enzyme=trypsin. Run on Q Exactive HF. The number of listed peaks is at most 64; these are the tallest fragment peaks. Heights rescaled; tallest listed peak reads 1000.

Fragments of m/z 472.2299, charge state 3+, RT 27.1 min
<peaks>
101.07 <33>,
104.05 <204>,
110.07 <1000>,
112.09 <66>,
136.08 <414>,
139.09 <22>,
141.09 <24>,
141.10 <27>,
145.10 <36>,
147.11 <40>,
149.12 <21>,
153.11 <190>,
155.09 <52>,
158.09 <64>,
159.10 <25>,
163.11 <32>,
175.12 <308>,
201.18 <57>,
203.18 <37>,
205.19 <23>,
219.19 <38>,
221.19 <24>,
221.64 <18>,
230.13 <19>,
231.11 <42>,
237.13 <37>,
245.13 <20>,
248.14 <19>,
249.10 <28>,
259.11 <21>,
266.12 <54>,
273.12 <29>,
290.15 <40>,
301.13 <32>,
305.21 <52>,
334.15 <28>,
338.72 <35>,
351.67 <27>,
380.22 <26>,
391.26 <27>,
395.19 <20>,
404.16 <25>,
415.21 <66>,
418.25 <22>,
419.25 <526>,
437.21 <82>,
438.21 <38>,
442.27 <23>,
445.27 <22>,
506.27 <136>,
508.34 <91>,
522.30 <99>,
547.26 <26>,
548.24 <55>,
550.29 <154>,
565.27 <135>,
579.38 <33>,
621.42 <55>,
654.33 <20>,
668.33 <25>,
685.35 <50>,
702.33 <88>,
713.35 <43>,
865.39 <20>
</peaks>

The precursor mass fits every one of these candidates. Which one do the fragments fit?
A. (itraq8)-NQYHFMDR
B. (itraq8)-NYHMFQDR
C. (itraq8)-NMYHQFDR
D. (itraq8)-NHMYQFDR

C

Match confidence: very strong, 99%
Annotated peaks: 101.07 [imm(Q)], 104.05 [imm(M)], 110.07 [imm(H)], 112.09 [imm(R-NH3)], 136.08 [imm(Y)], 158.09 [y1-NH3], 175.12 [y1], 266.12 [int HQ], 273.12 [y2-NH3], 290.15 [y2], 301.13 [int YH], 351.67 [y5++], 391.26 [a1], 419.25 [b1], 437.21 [y3], 522.30 [a2], 547.26 [y4-H2O], 548.24 [y4-NH3], 550.29 [b2], 565.27 [y4], 685.35 [a3], 702.33 [y5], 713.35 [b3], 865.39 [y6]